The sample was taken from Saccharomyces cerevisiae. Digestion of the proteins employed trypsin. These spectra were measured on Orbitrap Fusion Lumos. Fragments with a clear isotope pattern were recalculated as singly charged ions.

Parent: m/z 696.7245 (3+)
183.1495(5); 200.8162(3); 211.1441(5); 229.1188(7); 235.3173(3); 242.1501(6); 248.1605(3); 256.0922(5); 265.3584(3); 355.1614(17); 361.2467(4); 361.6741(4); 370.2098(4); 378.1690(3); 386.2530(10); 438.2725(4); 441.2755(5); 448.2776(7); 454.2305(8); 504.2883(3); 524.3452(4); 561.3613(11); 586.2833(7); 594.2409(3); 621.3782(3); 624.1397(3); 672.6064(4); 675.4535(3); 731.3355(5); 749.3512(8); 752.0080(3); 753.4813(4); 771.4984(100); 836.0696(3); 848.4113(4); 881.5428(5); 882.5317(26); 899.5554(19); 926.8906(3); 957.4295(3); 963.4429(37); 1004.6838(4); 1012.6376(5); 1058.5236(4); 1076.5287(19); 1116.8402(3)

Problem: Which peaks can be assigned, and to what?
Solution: 771.50 [y7+]; 963.44 [b9+]; 882.53 [y8-NH3+]; 1076.53 [b10+]; 899.56 [y8+]; 561.36 [y5+]; 386.25 [y7++]; 749.35 [b7+]; 448.28 [y4+]; 586.28 [b6+]; 229.12 [DL internal]; 242.15 [b3+]; 1012.64 [y9+]; 881.54 [y8-H2O+]; 211.14 [PL internal]; 731.34 [b7-H2O+]; 183.15 [PL-CO internal]; 441.28 [y8-H2O++]; 524.35 [PLLSL internal]; 370.21 [b4+]; 848.41 [b8+]; 753.48 [y7-H2O+]; 1058.52 [b10-H2O+]; 361.25 [y3+]; 248.16 [y2+]; 378.17 [YVD internal]

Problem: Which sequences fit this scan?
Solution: AGLQSEYVDLLQPLLSLTK (prob. 99%)

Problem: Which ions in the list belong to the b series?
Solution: b3, b4, b6, b7, b8, b9 and b10.

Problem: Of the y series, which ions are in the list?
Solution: y2, y3, y4, y5, y7, y8 and y9.

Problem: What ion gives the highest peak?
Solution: Assignment for m/z 771.4984: y7+, i.e. the last 7 residues (PLLSLTK), charge 1+.